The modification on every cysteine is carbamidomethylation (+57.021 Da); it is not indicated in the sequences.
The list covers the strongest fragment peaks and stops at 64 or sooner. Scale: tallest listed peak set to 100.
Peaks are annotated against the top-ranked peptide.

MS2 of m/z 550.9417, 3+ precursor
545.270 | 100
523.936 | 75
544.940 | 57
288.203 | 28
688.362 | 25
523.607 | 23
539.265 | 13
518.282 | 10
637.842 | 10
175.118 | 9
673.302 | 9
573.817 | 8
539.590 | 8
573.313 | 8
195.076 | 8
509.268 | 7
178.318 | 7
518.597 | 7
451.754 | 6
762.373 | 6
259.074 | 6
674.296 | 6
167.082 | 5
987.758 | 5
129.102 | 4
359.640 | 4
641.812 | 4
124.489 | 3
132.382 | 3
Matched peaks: 175.12 = y1; 288.20 = y2; 451.75 = y7(2+); 509.27 = y8(2+); 573.31 = y9(2+); 637.84 = y10(2+); 688.36 = y11(2+); 259.07 = b2-17; 673.30 = b11-18(2+); 544.94 = prec-18(3+); 545.27 = prec-17(3+); 573.82 = y9(2+) 13C
Proposed peptide: QM[+15.9949]TEKDREVTEIR [secure]
Precursor error: -0.6 ppm; Matched intensity: 59%; Cleavages seen: 7 of 12; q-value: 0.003; Order not fixed by the main ion series: Q1-M2, R7-E11

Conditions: Sample organism: Xenopus laevis. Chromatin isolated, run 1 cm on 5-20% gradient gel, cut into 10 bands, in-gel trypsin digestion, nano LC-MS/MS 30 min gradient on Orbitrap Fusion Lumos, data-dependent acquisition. The peptides result from digestion with trypsin. MS used: Orbitrap Fusion Lumos.